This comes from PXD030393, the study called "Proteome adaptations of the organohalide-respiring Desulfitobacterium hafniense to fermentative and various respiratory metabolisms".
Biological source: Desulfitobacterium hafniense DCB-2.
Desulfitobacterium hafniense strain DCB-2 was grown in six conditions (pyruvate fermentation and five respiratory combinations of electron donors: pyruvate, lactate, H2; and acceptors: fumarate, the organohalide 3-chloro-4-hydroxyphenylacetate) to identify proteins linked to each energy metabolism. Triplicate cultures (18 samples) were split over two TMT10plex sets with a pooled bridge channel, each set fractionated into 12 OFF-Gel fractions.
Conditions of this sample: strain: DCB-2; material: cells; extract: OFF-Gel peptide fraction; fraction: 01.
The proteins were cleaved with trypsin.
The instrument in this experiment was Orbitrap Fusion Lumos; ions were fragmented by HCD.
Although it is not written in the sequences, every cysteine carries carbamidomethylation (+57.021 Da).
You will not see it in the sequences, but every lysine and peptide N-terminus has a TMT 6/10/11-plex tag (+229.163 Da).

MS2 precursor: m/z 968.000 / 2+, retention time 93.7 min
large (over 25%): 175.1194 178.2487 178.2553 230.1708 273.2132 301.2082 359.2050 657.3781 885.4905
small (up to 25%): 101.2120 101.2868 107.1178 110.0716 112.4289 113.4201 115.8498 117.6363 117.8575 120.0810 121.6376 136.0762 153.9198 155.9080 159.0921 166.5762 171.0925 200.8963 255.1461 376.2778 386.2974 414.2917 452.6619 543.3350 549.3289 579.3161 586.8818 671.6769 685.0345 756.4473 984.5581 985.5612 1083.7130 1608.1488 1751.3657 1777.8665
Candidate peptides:
1. ALENVEVWQYDSPR (very strong)
Mods: only the fixed ones
Calculated monoisotopic mass: 1933.9737 Da
Backbone bonds with an ion: 9 of 13
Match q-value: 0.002
Measured neutral mass: 1933.985 Da
Order not fixed by the main ion series: W8-D11, S12-P13
Peaks accounted for: 175.1194 (y1) | 359.2050 (y3) | 301.2082 (b1) | 414.2917 (b2) | 543.3350 (b3) | 657.3781 (b4) | 756.4473 (b5) | 885.4905 (b6) | 984.5581 (b7) | 255.1461 (y2-NH3) | 273.2132 (a1) | 386.2974 (a2) | 136.0762 (Imm-Y) | 159.0921 (Imm-W) | 230.1708 (cleaved tag) | 985.5612 (b7 isotope)